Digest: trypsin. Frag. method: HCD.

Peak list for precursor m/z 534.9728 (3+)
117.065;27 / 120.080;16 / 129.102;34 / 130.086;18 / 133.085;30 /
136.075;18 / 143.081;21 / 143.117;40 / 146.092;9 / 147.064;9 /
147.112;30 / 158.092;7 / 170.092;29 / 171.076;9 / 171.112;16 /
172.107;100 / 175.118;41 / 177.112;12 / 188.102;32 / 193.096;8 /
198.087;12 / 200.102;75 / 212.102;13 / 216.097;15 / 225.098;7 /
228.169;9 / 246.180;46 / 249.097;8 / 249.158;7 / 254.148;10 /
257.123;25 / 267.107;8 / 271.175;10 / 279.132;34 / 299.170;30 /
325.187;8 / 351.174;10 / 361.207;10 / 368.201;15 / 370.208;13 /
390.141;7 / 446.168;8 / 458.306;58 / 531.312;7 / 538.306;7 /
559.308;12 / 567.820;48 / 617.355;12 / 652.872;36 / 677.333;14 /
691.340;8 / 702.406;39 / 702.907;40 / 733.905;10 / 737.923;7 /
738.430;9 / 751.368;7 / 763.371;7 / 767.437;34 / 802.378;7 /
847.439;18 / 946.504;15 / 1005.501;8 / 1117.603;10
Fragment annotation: 175.118 is y1, 458.306 is y4, 767.437 is y7, 567.820 is y10++, 617.355 is y11++, 652.872 is y12++, 702.406 is y13++, 737.923 is y14++, 200.102 is b2, 299.170 is b3, 370.208 is b4, 158.092 is y1-NH3, 1117.603 is y10-NH3, 559.308 is y10-NH3++, 172.107 is a2, 271.175 is a3, 143.117 is AV-CO internal, 171.112 is AV internal, 212.102 is PN internal, 368.201 is PNR internal, 677.333 is PNRPPD internal, 702.907 is y13++ M+1, 738.430 is y14++ M+1
Best candidate: (cam)-AAVAVPNRPPDAVLR
Est. probability: 80%
Not ruled out: none
Measured neutral mass: 1601.897 Da